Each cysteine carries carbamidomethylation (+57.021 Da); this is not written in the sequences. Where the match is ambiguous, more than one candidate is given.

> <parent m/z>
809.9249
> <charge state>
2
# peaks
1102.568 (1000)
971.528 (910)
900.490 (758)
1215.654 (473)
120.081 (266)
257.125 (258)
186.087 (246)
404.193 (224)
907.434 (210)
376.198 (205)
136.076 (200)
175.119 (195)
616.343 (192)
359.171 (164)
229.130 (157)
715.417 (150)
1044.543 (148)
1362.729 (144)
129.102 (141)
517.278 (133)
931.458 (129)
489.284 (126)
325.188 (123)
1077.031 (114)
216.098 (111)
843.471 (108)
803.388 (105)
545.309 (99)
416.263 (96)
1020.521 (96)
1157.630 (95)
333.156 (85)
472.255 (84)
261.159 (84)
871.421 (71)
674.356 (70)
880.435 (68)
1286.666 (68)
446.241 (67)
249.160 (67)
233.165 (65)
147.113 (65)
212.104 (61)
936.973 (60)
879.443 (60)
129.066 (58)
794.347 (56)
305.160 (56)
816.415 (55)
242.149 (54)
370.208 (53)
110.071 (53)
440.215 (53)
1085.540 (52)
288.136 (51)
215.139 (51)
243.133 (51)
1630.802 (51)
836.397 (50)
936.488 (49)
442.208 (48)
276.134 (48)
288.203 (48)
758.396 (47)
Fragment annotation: 1102.568 = y10+; 971.528 = y9+; 900.490 = y8+; 1215.654 = y11+; 120.081 = imm F; 257.125 = b4+; 186.087 = b3+; 404.193 = b5+; 376.198 = a5+; 175.119 = y1+; 616.343 = y5+; 229.130 = a4+; 715.417 = y6+; 1362.729 = y12+; 517.278 = b6+; 489.284 = a6+; 843.471 = y7+; 545.309 = y4+; 416.263 = y3+; 333.156 = internal GGAF; 261.159 = internal FL; 233.165 = internal FL-CO; 129.066 = b2+; 242.149 = internal QL; 1085.540 = y10-NH3+; 276.134 = internal GAF; 288.203 = y2+
Potential peptides:
1) AGGAFLMAGQVAEQLR (prob. 99%)
Molecular formula: C70H115N21O21S | Error: +3.4 ppm | Taxon: Homo sapiens | Precursor neutral mass: 1617.835 Da

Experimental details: The sample analysed here came from Homo sapiens. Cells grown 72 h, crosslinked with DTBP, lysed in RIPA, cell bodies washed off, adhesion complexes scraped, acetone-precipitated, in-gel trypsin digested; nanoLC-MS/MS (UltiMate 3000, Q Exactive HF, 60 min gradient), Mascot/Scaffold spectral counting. Sample conditions: material: integrin adhesion complexes from keratinocytes; time: 72 h culture; extract: DTBP-crosslinked integrin adhesion complex isolation, in-gel trypsin digestion. Proteins were subjected to digestion with trypsin. Instrument for these spectra: Q Exactive HF.